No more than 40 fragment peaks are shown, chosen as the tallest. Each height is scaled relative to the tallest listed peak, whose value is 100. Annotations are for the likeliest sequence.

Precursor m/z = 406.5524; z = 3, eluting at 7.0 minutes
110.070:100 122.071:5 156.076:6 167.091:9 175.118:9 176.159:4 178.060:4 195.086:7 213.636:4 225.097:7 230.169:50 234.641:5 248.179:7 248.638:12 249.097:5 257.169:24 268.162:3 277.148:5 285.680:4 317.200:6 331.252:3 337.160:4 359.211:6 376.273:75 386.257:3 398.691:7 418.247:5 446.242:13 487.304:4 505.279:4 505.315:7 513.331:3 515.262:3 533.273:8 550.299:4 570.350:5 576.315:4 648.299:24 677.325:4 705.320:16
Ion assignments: 110.070 (imm. H) | 167.091 (int. GH-CO) | 195.086 (int. GH) | 230.169 (whole tag) | 257.169 (y2++) | 285.680 (y3++) | 317.200 (b1) | 376.273 (y1) | 418.247 (a2) | 446.242 (b2) | 505.279 (a3) | 513.331 (y2) | 515.262 (b3-H2O) | 533.273 (b3) | 570.350 (y3) | 648.299 (b4) | 677.325 (a5) | 705.320 (b5)
Possible identities:
1. (tmt)-SESDGHK(tmt) - 99%
Modifications: a TMT 6/10/11-plex tag on the N-terminus and a TMT 6/10/11-plex tag on K7
Formula: C45[13C]8H86N12[15N]2O18
Theoretical neutral mass: 1216.6454 Da
Precursor mass error: -8.2 ppm
Intensity explained: 75%
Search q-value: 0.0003
Neutral mass: 1216.635 Da
Order not fixed by the main ion series: none

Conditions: Digest: trypsin. Fragmentation = HCD.